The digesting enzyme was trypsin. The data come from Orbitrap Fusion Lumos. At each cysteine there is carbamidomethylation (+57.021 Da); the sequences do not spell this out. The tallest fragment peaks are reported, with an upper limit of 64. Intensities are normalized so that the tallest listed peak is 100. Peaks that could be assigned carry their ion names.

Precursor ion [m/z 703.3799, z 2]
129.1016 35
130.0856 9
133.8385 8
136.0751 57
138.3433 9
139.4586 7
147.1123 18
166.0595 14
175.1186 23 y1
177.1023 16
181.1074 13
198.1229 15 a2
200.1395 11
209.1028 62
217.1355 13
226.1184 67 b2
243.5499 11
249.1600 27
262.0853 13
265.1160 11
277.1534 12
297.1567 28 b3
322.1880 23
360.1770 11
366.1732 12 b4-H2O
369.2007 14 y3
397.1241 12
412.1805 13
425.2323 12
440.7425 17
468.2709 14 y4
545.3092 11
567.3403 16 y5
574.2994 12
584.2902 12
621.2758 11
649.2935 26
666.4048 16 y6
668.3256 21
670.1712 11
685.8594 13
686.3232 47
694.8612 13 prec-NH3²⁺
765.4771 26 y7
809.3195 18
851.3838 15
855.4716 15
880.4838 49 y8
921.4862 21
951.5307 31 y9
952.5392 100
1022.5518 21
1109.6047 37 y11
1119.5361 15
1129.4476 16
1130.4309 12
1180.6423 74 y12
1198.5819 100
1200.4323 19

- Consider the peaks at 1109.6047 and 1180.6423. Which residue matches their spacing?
  Measured gap 71.0376 versus residue mass 71.0371: a match to alanine (A).

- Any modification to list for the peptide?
  Modifications to report: none.

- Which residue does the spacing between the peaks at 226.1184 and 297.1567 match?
  The gap comes to 71.0383. The residue that fits is alanine (A), residue mass 71.0371.

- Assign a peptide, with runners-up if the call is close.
  #1 PQASAADVVVVHGR (0.99)

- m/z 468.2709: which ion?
  For m/z 468.2709, the assignment is y4: the last 4 residues (VHGR), charge 1+.

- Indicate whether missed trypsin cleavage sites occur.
  Count: 0.

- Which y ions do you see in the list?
  y1, y3, y4, y5, y6, y7, y8, y9, y11 and y12.

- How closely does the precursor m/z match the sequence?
  Error in ppm: -1.5 (calculated m/z 703.3810).